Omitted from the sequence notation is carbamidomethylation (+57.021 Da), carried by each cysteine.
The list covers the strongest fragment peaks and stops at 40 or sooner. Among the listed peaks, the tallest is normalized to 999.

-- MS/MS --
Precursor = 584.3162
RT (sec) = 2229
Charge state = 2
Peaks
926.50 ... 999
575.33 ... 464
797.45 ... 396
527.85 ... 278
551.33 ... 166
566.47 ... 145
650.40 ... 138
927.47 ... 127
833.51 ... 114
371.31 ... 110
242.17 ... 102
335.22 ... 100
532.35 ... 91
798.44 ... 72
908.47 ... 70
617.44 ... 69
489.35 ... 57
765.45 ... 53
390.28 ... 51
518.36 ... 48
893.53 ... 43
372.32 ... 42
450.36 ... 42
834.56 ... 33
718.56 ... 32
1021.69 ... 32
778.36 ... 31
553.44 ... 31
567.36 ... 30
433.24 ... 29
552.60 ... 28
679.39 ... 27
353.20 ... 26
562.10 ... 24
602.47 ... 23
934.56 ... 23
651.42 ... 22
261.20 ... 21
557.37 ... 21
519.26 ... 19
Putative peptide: LKEFVTDTSK
Probability correct: 0.99
Mods: none | Chemical formula: C52H86N12O18 | Backbone bonds with an ion: 9 of 9 | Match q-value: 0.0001 | From protein: Adenylosuccinate synthetase (purA, P65884) | Residues: 196-205 | Organism: Staphylococcus aureus | Residues the ladder does not order: none
Marked peaks: 335.22 [y3], 450.36 [y4], 551.33 [y5], 650.40 [y6], 797.45 [y7], 926.50 [y8], 527.85 [y9++], 242.17 [b2], 371.31 [b3], 518.36 [b4], 617.44 [b5], 718.56 [b6], 833.51 [b7], 934.56 [b8], 1021.69 [b9], 433.24 [y4-NH3], 908.47 [y8-H2O], 353.20 [b3-H2O], 575.33 [precursor-H2O++], 519.26 [b4 isotope], 651.42 [y6 isotope], 798.44 [y7 isotope], 834.56 [b7 isotope], 927.47 [y8 isotope]

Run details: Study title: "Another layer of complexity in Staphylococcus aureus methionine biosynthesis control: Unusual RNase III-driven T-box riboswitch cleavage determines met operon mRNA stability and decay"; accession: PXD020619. The specimen is from Staphylococcus aureus subsp. aureus str. Newman. Enzymatic digestion was performed using trypsin. The peptide ions were fragmented by CID. Fragments were measured at unit resolution, so match them within 0.5 m/z.